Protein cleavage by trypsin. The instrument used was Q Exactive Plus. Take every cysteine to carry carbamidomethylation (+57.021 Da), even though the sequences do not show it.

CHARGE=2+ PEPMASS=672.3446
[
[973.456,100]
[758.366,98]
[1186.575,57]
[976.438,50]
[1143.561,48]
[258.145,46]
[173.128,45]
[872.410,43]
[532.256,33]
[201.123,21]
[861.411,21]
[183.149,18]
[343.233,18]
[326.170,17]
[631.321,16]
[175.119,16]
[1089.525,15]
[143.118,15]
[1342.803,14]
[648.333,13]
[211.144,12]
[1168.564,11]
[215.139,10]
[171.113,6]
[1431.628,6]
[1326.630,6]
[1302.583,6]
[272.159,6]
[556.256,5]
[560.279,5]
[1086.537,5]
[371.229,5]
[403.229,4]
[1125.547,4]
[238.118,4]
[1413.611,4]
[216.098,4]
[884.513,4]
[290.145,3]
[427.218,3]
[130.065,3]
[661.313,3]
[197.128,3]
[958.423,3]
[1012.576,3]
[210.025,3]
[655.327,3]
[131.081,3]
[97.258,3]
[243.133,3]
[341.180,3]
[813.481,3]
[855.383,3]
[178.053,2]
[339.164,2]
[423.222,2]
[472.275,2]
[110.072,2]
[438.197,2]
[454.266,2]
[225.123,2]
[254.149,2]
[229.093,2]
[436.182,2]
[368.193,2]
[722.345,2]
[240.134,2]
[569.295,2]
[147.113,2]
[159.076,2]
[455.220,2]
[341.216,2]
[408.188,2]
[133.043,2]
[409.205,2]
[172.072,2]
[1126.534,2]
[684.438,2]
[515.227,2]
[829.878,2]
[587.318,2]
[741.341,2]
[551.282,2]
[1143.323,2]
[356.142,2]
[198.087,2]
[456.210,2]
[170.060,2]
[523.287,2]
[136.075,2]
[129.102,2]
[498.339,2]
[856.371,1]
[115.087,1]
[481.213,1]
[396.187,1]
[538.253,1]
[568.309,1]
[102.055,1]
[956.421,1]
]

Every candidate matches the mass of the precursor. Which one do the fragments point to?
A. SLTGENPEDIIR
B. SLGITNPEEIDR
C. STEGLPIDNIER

Selected: B, SLGITNPEEIDR. Totals of matched b and y ions: 3 for A, 13 for B and 1 for C.

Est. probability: 0.99
What each peak is: immonium E = 102.055; internal LG-CO = 143.118; internal LG = 171.113; a(2) = 173.128; y(1) = 175.119; internal IT-H2O = 197.128; internal TN-H2O = 198.087; b(2) = 201.123; internal IT = 215.139; internal TN = 216.098; internal EI-H2O = 225.123; b(3)-H2O = 240.134; internal EI = 243.133; internal GIT-H2O = 254.149; b(3) = 258.145; internal GIT = 272.159; y(2) = 290.145; a(4) = 343.233; internal PEE = 356.142; b(4) = 371.229; y(3) = 403.229; b(5)-H2O = 454.266; b(5) = 472.275; b(6)-H2O = 568.309; b(6)-NH3 = 569.295; y(5) = 661.313; y(6)-NH3 = 741.341; y(6) = 758.366; y(7)-NH3 = 855.383; y(7) = 872.410; y(8)-NH3 = 956.421; y(8) = 973.456; y(9) = 1086.537; y(10)-H2O = 1125.547; y(10)-NH3 = 1126.534; y(10) = 1143.561